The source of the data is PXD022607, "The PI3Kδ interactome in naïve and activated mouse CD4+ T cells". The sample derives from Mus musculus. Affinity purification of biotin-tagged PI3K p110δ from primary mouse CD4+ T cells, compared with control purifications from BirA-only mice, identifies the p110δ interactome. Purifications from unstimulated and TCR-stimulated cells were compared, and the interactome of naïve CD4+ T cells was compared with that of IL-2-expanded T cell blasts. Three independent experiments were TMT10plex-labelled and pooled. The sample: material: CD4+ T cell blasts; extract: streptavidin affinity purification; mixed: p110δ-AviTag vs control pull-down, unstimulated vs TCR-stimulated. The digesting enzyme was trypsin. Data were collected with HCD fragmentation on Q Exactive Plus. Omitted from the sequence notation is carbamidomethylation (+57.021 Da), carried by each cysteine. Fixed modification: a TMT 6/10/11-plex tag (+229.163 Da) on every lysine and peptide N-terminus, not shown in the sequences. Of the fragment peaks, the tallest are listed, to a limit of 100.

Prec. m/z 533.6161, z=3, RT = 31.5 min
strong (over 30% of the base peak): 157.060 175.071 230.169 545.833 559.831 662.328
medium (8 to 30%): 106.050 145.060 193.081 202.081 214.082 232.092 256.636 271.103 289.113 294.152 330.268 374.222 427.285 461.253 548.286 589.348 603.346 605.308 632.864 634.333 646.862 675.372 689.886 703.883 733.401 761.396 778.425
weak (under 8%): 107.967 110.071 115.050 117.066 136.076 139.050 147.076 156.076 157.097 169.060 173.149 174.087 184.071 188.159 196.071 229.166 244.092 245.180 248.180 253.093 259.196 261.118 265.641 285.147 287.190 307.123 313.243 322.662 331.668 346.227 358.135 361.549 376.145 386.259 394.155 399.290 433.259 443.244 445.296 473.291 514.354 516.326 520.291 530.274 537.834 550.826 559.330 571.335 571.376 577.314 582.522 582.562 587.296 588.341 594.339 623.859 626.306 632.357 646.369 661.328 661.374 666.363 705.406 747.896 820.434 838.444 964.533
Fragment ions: 230.169 (cleaved tag), 559.831 (b8++), 662.328 (b6), 175.071 (y2-H2O), 646.862 (b10++), 603.346 (b9++), 675.372 (b11++), 193.081 (y2), 733.401 (a7), 106.050 (y1), 703.883 (b12++), 289.113 (y4-H2O), 202.081 (int SGG), 232.092 (y3-H2O), 145.060 (int SG), 589.348 (int KSSG), 605.308 (b5), 548.286 (b4), 461.253 (b3), 374.222 (b2), 634.333 (a6), 761.396 (b7), 427.285 (int KS-H2O), 117.066 (int SG-CO), 838.444 (y7), 287.190 (b1), 530.274 (b4-H2O), 443.244 (b3-H2O), 376.145 (y5-H2O), 520.291 (a4), 445.296 (int KS), 577.314 (a5), 346.227 (a2), 587.296 (b5-H2O), 433.259 (a3), 514.354 (int GVK), 115.050 (int GG), 594.339 (b9-H2O++), 184.071 (int SGG-H2O), 571.376 (int GGVK), 550.826 (b8-H2O++), 307.123 (y4), 394.155 (y5), 259.196 (a1), 820.434 (y7-H2O), 157.097 (int GV), 666.363 (b11-H2O++)
Interpretation: GSSSGGVKSSGGSS
Match confidence: almost certain, 99%
Modifications: only the fixed ones
Chemical formula: C58[13C]8H113N17[15N]2O26
Calculated mass: 1597.8313 Da
Share of listed intensity explained: 69%
Bond coverage: 13 of 13
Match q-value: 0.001
Protein's organism: Homo sapiens
Neutral mass: 1597.826 Da
Stretches of unproven order: none